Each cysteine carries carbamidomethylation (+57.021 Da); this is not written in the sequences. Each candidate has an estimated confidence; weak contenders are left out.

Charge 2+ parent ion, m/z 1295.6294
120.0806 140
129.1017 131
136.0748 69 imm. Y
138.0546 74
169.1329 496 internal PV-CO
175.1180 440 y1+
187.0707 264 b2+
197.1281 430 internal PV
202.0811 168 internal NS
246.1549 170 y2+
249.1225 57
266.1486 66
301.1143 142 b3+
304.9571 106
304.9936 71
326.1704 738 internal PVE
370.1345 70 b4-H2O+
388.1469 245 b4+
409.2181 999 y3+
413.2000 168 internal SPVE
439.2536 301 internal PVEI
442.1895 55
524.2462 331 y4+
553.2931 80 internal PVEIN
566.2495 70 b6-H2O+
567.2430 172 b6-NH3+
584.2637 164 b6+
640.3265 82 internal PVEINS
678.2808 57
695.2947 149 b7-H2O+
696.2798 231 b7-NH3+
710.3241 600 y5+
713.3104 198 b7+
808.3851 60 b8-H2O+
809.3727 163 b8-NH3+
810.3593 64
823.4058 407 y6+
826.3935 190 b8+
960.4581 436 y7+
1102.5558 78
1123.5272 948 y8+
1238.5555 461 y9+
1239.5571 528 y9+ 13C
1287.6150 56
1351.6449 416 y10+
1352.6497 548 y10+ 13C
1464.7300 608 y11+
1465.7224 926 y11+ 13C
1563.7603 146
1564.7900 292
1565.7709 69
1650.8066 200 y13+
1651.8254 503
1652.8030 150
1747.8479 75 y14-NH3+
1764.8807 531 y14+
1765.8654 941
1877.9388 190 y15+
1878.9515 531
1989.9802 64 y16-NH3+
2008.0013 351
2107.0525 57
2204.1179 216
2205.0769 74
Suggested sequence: GENSPVEINSVLLDYHLWDYAR
How sure: 0.99
Modified residues: none | Precursor error: -2.2 ppm | Matched intensity: 76% | Backbone bonds with an ion: 18 of 21 | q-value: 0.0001 | Protein: Queuosine 5'-phosphate N-glycosylase/hydrolase (QNG1, G3X8U3) | Residues: 298-319 | Neutral mass: 2589.244 Da | Stretches of unproven order: G1-E2, P5-V6, S10-V11

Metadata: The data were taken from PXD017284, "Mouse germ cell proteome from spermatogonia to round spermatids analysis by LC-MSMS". The material is from Mus musculus. The sample was digested using trypsin. Acquisition: HCD on Q Exactive HF.